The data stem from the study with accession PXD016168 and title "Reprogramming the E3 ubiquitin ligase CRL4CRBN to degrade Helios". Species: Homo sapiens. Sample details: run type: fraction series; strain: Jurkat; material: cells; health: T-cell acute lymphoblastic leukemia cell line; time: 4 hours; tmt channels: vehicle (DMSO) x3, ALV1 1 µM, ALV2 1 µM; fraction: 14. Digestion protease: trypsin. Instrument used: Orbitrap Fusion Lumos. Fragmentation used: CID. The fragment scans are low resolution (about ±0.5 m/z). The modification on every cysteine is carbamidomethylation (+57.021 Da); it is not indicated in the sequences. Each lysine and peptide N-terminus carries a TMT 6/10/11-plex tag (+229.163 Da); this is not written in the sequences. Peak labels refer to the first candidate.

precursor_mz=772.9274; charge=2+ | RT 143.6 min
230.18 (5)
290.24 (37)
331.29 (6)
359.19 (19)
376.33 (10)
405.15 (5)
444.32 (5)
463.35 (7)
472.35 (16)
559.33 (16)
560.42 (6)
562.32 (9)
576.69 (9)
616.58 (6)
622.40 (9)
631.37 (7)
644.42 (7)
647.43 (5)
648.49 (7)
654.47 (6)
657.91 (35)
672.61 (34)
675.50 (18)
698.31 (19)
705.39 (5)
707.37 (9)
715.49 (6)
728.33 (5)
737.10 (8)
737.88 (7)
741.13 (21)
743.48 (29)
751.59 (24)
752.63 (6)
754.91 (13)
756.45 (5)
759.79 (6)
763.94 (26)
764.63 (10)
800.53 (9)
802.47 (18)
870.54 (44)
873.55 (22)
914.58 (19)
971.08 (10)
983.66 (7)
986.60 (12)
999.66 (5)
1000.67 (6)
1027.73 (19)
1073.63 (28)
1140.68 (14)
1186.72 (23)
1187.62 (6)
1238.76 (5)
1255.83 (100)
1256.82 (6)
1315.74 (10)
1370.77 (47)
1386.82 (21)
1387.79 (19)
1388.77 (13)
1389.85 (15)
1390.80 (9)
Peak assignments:
290.24: y2
405.15: y3
631.37: y5
802.47: y7
873.55: y8
986.60: y9
1073.63: y10
1186.72: y11
359.19: b1
472.35: b2
559.33: b3
672.61: b4
743.48: b5
800.53: b6
914.58: b7
1027.73: b8
1140.68: b9
1255.83: b10
1370.77: b11
728.33: y6-17
654.47: b4-18
1238.76: b10-17
331.29: a1
444.32: a2
644.42: a4
715.49: a5
999.66: a8
763.94: prec-18^2+
560.42: b3 M+1
1187.62: y11 M+1
1256.82: b10 M+1
Candidate sequences:
#1 ELSLAGNLLDDR | 0.99
PTMs: only the fixed ones | Precursor error: -0.4 ppm | Explained intensity: 58% | Cleavages seen: 11 of 11 | Source protein: Capping protein, Arp2/3 and myosin-I linker protein 2 (CARMIL2, Q6F5E8) | Protein positions: 279-290 | Protein's organism: Homo sapiens | Measured neutral mass: 1543.840 Da | Stretches of unproven order: none